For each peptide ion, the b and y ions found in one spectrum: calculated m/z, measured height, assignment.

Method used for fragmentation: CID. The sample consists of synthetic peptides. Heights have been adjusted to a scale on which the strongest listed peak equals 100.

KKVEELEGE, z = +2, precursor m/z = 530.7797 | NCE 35
205.082=37% (y2)
243.158=11% (b4(2+))
257.197=8% (b2)
307.679=3% (b5(2+))
334.124=10% (y3)
356.266=16% (b3)
364.221=3% (b6(2+))
428.742=27% (b7(2+))
447.209=23% (y4)
457.253=41% (b8(2+))
466.732=22% (y8(2+))
485.308=43% (b4)
576.251=14% (y5)
614.351=44% (b5)
705.294=16% (y6)
727.435=54% (b6)
804.362=11% (y7)
856.477=100% (b7)
913.499=27% (b8)
932.457=21% (y8)

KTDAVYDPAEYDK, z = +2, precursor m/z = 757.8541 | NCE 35
262.140=2% (y2)
345.177=4% (b3)
361.671=1% (y6(2+))
397.190=1% (b7(2+))
416.214=2% (b4)
419.185=2% (y7(2+))
425.203=8% (y3)
515.282=12% (b5)
545.756=2% (b10(2+))
554.246=3% (y4)
585.769=2% (y10(2+))
625.283=3% (y5)
627.288=2% (b11(2+))
643.283=4% (y11(2+))
678.346=10% (b6)
684.801=3% (b12(2+))
693.807=4% (y12(2+))
722.336=100% (y6)
793.373=63% (b7)
837.362=13% (y7)
961.463=3% (b9)
1000.426=38% (y8)
1090.505=9% (b10)
1099.494=13% (y9)
1170.531=10% (y10)
1253.568=4% (b11)
1285.558=11% (y11)
1368.595=11% (b12)
1386.606=16% (y12)

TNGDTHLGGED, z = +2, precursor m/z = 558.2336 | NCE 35
216.098=24% (b2)
273.119=2% (b3)
320.109=4% (y3)
370.172=2% (b7(2+))
377.130=7% (y4)
388.146=9% (b4)
427.194=1% (b9(2+))
450.688=3% (y9(2+))
489.194=3% (b5)
490.214=14% (y5)
491.715=46% (b10(2+))
507.710=9% (y10(2+))
626.253=6% (b6)
627.273=9% (y6)
728.321=23% (y7)
739.337=9% (b7)
796.358=7% (b8)
843.348=8% (y8)
853.380=3% (b9)
900.369=100% (y9)
982.422=2% (b10)
1014.412=5% (y10)

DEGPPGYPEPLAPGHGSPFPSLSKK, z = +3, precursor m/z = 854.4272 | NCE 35
399.151=1% (b4)
669.862=12% (y13(2+))
705.380=3% (y14(2+))
716.289=15% (b7)
810.449=7% (y16(2+))
903.530=1% (y8)
923.497=100% (y18(2+))
1005.028=9% (y19(2+))
1033.539=8% (y20(2+))
1082.065=23% (y21(2+))
1130.592=3% (y22(2+))
1159.102=5% (y23(2+))
1223.558=3% (b12)

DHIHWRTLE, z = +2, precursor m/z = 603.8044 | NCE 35
253.093=40% (b2)
259.650=4% (y4(2+))
261.145=3% (y2)
366.177=35% (b3)
421.219=5% (y6(2+))
423.212=2% (b6(2+))
473.736=13% (b7(2+))
477.761=9% (y7(2+))
503.236=15% (b4)
518.293=17% (y4)
530.278=60% (b8(2+))
546.291=84% (y8(2+))
689.315=7% (b5)
704.373=51% (y5)
841.432=100% (y6)
845.417=4% (b6)
946.464=3% (b7)
954.516=29% (y7)
1059.548=5% (b8)